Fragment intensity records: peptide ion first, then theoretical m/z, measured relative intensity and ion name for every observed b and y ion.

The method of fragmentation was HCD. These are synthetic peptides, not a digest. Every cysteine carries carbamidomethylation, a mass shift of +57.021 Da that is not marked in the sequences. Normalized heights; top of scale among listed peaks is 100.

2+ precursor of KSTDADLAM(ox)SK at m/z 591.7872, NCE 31
147.113 -> 39.5 [y1]
216.134 -> 29.3 [b2]
234.145 -> 43.2 [y2]
317.182 -> 13.4 [b3]
381.180 -> 25.4 [y3]
432.209 -> 18.5 [b4]
452.217 -> 25.9 [y4]
503.246 -> 4.1 [b5]
565.301 -> 31.7 [y5]
618.273 -> 19.8 [b6]
680.328 -> 21.8 [y6]
731.357 -> 7.7 [b7]
751.365 -> 31.7 [y7]
802.394 -> 30.4 [b8]
949.430 -> 14.6 [b9]
967.440 -> 54.8 [y9]
1036.462 -> 21.8 [b10]
1054.472 -> 100.0 [y10]

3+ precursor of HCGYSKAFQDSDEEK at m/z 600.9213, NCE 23
147.113 -> 15.7 [y1]
276.155 -> 48.9 [y2]
298.097 -> 44.0 [b2]
367.158 -> 2.4 [b6^2+]
402.677 -> 12.7 [b7^2+]
405.198 -> 15.2 [y3]
476.211 -> 15.4 [b8^2+]
499.209 -> 7.9 [y8^2+]
518.182 -> 7.9 [b4]
534.728 -> 8.4 [y9^2+]
597.753 -> 25.1 [b10^2+]
598.775 -> 7.7 [y10^2+]
605.214 -> 4.5 [b5]
607.257 -> 17.8 [y5]
642.291 -> 7.1 [y11^2+]
698.783 -> 44.0 [b12^2+]
722.284 -> 18.1 [y6]
733.309 -> 10.4 [b6]
752.334 -> 90.9 [y13^2+]
763.304 -> 88.8 [b13^2+]
827.826 -> 28.9 [b14^2+]
832.349 -> 100.0 [y14^2+]
850.342 -> 11.8 [y7]
997.411 -> 16.0 [y8]
1068.448 -> 13.1 [y9]

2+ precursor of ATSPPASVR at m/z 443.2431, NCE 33
173.092 -> 7.0 [b2]
175.119 -> 8.2 [y1]
265.158 -> 17.1 [y5^2+]
274.187 -> 1.2 [y2]
313.685 -> 53.1 [y6^2+]
357.201 -> 0.6 [y7^2+]
361.219 -> 3.3 [y3]
432.257 -> 13.8 [y4]
529.309 -> 100.0 [y5]
626.362 -> 44.4 [y6]
713.394 -> 33.1 [y7]
814.442 -> 1.5 [y8]

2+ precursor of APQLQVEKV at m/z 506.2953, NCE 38
118.086 -> 13.0 [y1]
169.097 -> 43.5 [b2]
246.181 -> 100.0 [y2]
297.156 -> 28.9 [b3]
375.224 -> 39.3 [y3]
410.240 -> 16.5 [b4]
470.777 -> 33.3 [y8^2+]
474.292 -> 31.1 [y4]
538.298 -> 20.7 [b5]
602.351 -> 21.2 [y5]
637.367 -> 7.0 [b6]
715.435 -> 34.1 [y6]
843.493 -> 25.7 [y7]
940.546 -> 8.0 [y8]

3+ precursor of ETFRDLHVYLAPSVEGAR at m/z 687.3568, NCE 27
175.119 -> 5.0 [y1]
246.156 -> 1.0 [y2]
303.178 -> 5.6 [y3]
358.190 -> 14.2 [y7^2+]
393.709 -> 1.2 [y8^2+]
432.220 -> 1.5 [y4]
450.222 -> 59.2 [b7^2+]
499.756 -> 59.4 [b8^2+]
531.289 -> 2.9 [y5]
581.288 -> 56.2 [b9^2+]
618.321 -> 6.3 [y6]
637.830 -> 43.1 [b10^2+]
649.294 -> 12.3 [b5]
649.846 -> 1.2 [y12^2+]
673.349 -> 37.6 [b11^2+]
706.388 -> 7.0 [y13^2+]
715.373 -> 100.0 [y7]
721.875 -> 1.2 [b12^2+]
762.378 -> 9.6 [b6]
786.410 -> 40.0 [y8]
879.446 -> 1.2 [b15^2+]
899.437 -> 6.1 [b7]
915.487 -> 2.5 [y16^2+]
998.505 -> 5.4 [b8]
1062.558 -> 27.3 [y10]
1161.626 -> 5.8 [y11]
1274.653 -> 1.4 [b10]
1345.690 -> 3.9 [b11]